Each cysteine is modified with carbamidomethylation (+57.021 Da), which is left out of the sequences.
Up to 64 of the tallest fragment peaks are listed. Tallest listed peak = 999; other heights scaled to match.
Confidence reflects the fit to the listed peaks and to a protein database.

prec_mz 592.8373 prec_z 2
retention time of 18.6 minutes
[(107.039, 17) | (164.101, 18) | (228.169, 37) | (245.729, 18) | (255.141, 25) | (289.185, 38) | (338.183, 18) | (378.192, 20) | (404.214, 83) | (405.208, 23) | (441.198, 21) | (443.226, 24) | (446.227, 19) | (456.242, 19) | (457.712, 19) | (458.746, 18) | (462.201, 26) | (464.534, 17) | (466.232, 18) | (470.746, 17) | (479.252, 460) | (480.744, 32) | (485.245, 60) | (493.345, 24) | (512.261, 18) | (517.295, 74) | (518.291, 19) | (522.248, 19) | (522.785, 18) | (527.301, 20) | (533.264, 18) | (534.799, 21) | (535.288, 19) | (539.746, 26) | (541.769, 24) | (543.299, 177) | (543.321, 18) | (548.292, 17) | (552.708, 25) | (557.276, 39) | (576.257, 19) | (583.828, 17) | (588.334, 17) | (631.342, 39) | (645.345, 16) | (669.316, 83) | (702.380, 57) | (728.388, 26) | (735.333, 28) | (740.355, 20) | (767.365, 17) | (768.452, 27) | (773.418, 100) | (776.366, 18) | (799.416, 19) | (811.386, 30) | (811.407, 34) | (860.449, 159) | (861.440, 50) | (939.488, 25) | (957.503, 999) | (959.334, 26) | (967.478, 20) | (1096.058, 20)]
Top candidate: no confident match
Observed mass: 1183.660 Da

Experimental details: The biological source of the sample is Homo sapiens. Sample conditions: strain: FreeStyle 293-F; material: cells; treatment: GIP (1-42); dose: 1 µM; time: 10 min. The enzyme used for digestion was trypsin.